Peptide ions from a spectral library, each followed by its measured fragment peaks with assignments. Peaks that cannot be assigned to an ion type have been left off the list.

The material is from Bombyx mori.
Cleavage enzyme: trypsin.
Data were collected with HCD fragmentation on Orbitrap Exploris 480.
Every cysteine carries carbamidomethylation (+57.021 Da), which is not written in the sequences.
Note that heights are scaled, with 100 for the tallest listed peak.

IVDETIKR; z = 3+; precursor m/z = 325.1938
102.055	14	Imm-E
112.087	6	Imm-R-NH3
158.093	5	y1-NH3
175.119	66	y1
185.165	30	a2
187.108	25	internal VD-CO
215.103	30	internal VD
217.082	27	internal DE-CO
245.078	20	internal DE
259.177	15	y4++
286.188	7	y2-NH3
303.215	26	y2
314.693	34	y5-H2O++
328.114	5	internal DET-H2O
346.124	7	internal DET
372.207	10	y6-H2O++
372.702	7	y6-NH3++
381.212	51	y6++
416.299	28	y3
421.740	4	y7-H2O++
430.746	28	y7++
517.347	69	y4
628.381	9	y5-H2O
646.390	58	y5
743.406	9	y6-H2O
744.397	8	y6-NH3
761.417	100	y6
Match confidence: near certain